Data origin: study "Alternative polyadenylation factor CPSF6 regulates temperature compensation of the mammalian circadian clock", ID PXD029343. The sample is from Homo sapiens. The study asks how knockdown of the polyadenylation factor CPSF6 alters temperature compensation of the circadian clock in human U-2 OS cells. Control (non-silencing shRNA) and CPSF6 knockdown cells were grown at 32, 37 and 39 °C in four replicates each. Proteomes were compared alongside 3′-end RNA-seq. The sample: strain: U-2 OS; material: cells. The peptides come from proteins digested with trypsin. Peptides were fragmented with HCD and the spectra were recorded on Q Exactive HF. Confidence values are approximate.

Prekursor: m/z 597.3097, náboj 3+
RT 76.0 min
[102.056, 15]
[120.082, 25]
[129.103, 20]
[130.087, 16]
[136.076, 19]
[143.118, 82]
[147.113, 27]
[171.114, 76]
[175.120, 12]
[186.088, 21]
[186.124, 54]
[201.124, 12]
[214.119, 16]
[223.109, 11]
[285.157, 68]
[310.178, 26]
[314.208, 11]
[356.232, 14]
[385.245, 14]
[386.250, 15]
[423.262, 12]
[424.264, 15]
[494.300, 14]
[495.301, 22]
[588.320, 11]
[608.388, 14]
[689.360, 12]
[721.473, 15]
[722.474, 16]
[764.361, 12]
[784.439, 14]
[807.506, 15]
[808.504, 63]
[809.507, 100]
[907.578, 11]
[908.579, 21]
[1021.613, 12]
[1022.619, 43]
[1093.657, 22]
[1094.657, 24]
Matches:
1. VPLQGFAALEGM(ox)N(deam)GIQK - 0.45
Neutral mass: 1788.907 Da
Fragment ions: 102.056: imm(E) | 120.082: imm(F) | 129.103: y1-H2O+ | 130.087: y1-NH3+ | 147.113: y1+ | 495.301: b5+ | 764.361: y7+ | 784.439: b8+